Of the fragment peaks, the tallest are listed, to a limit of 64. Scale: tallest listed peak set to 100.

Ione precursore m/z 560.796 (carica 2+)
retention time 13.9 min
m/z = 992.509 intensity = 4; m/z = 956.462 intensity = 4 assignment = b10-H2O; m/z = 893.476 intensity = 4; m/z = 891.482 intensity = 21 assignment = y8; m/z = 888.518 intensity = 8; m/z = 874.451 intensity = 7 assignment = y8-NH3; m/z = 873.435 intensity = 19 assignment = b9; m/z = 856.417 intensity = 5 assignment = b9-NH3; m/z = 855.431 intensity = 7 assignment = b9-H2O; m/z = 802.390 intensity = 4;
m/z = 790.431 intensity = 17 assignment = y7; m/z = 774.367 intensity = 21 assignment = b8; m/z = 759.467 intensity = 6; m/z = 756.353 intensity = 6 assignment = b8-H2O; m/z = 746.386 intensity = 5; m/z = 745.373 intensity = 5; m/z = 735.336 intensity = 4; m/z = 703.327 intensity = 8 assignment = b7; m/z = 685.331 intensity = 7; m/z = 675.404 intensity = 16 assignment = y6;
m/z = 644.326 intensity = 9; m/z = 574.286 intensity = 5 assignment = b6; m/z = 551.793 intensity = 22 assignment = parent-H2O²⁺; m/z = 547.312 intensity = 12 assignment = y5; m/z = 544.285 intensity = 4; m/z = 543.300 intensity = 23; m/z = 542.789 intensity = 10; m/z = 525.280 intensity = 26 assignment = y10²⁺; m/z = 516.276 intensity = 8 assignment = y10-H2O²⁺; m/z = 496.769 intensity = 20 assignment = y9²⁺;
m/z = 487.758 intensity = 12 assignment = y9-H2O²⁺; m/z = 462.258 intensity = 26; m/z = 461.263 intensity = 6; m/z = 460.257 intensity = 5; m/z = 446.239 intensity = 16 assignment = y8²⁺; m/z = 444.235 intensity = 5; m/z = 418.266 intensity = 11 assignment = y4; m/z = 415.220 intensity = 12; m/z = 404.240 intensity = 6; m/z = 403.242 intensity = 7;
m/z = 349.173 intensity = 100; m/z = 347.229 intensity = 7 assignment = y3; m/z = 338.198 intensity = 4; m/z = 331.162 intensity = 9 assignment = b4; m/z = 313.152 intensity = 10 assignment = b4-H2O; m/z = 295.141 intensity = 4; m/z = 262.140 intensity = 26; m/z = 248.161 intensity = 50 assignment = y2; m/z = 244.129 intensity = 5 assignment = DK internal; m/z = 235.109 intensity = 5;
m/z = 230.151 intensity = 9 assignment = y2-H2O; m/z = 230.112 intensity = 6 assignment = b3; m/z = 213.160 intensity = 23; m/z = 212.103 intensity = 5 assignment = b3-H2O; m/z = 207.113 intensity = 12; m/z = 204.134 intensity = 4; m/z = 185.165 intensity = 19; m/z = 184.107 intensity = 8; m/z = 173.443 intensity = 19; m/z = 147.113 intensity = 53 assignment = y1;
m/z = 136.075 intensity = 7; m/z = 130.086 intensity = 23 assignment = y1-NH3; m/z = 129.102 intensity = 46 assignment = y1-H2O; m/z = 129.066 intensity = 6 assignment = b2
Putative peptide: AGTTDKEAVTK
How sure: 99%
Modifications: none | Calculated mass: 1119.5772 Da | Bonds covered: 10 of 10 | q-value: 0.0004

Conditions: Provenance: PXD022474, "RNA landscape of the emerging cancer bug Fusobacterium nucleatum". The sample is from Fusobacterium nucleatum subsp. nucleatum ATCC 23726. The sample: strain: ATCC 23726. Protease: trypsin. Spectra were recorded on Orbitrap Fusion using HCD fragmentation.